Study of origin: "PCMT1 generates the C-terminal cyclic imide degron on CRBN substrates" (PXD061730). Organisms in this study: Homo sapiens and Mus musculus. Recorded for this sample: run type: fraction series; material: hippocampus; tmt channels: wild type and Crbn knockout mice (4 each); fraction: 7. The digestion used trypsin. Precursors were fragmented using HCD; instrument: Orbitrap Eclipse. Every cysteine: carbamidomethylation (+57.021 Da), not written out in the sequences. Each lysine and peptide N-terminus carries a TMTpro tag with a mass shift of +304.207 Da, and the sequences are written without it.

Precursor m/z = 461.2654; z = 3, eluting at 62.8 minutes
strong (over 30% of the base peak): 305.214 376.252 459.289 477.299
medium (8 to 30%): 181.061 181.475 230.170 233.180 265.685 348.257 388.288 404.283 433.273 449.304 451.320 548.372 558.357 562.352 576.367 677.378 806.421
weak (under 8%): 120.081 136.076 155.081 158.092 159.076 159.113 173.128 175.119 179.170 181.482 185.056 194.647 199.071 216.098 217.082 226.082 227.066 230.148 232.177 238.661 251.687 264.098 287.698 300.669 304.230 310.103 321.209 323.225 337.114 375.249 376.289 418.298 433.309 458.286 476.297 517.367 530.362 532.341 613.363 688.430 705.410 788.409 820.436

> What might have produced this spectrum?
ATVEDE[-18.0106]K (0.90)

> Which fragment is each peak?
int(DE[-18.0106]-CO)	199.071
int(DE[-18.0106])	227.066
tag ion	305.214
a1+	348.257
b1+	376.252
y1-H2O+	433.309
a2+	449.304
y1+	451.320
b2-H2O+	459.289
b2+	477.299
a3+	548.372
b3-H2O+	558.357
y2+	562.352
b3+	576.367
y3+	677.378
b4+	705.410
y4-H2O+	788.409
y4+	806.421
b5+	820.436